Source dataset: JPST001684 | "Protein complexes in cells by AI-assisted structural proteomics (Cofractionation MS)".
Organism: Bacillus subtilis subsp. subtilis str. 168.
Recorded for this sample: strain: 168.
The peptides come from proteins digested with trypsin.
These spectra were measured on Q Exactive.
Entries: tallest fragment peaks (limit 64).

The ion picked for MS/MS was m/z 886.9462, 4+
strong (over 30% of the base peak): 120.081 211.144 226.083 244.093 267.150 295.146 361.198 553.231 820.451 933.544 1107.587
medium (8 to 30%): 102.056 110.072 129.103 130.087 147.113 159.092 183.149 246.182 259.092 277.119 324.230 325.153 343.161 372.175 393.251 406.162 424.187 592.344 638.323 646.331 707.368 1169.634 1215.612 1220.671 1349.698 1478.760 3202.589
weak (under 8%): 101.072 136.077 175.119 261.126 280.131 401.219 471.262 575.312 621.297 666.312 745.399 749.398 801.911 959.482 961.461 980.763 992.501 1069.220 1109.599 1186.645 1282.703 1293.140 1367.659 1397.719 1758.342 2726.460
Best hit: ENVPLIM(+15.99)FGVGASHLAGDWHDLPLDVVGLDWR
Match confidence: 0.90
Also possible: none
Modifications: oxidation on M7
Molecular formula: C162H242N42O46S
Calculated mass: 3543.7609 Da
Precursor error: -1.5 ppm
Bonds covered: 10 of 31
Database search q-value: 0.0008
Neutral mass: 3543.756 Da
Peaks accounted for:
m/z 102.06: a1
m/z 110.07: H immonium
m/z 120.08: F immonium
m/z 159.09: W immonium
m/z 175.12: y1
m/z 226.08: b2-18
m/z 244.09: b2
m/z 324.23: internal-PLI
m/z 325.15: b3-18
m/z 343.16: b3
m/z 361.20: y2
m/z 471.26: internal-PLIM(+15.99)
m/z 646.33: y5
m/z 745.40: y6
m/z 959.48: y8
m/z 1109.60: b11-64
m/z 1169.63: y10
m/z 1282.70: y11
m/z 1293.14: y24(2+)
m/z 3202.59: y29